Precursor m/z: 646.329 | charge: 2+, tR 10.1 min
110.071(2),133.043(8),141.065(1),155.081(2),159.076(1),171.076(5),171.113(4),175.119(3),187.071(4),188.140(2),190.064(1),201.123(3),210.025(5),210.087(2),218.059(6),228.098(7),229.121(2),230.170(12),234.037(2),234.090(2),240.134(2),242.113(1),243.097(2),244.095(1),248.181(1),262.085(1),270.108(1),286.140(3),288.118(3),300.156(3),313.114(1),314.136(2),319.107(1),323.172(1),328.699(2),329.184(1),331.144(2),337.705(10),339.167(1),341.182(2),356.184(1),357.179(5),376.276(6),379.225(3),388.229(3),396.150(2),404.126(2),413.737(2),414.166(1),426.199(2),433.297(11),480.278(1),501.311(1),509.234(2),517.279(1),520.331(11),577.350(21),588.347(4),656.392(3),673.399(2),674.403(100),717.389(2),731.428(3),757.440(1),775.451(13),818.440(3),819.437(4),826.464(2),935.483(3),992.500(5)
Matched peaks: 376.276 y1+ +K(+229.16), 433.297 y2+ +G, 520.331 y3+ +S, 577.350 y4+ +G, 674.403 y5+ +P, 337.705 y5++, 775.451 y6+ +T, 388.229 y6++, 935.483 y7+ +C(+57.02), 992.500 y8+ +G, 187.071 b2+ +AD, 300.156 b3+ +I, 357.179 b4+ +G, 656.392 y5-H2O+, 328.699 y5-H2O++, 757.440 y6-H2O+, 379.225 y6-H2O++, 339.167 b4-H2O+, 159.076 a2+, 329.184 a4+, 155.081 int(PG), 171.113 int(IG), 190.064 int(GC(+57.02)-CO), 201.123 int(DI-CO), 218.059 int(GC(+57.02)), 229.121 int(DI), 234.090 int(C(+57.02)T-CO), 242.113 int(PGS), 262.085 int(C(+57.02)T), 286.140 int(DIG), 319.107 int(GC(+57.02)T), 331.144 int(IGC(+57.02)), 133.043 imm. C(cam), 230.170 cleaved tag
Assignment: ADIGC(+57.02)TPGSGK(+229.16) (secure, 99%)
Modifications: carbamidomethylation on C5 and a TMT 6/10/11-plex tag on K11
Calculated mass: 1290.6441 Da
Share of listed intensity explained: 76%
Organism: Homo sapiens
Neutral mass: 1290.643 Da
Stretches of unproven order: A1-D2

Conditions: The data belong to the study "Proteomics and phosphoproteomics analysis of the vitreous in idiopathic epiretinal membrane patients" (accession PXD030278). Taxon: Homo sapiens. Sample conditions: material: vitreous humor. Proteolysis: trypsin. MS2 spectra: HCD, acquired on Orbitrap Exploris 480.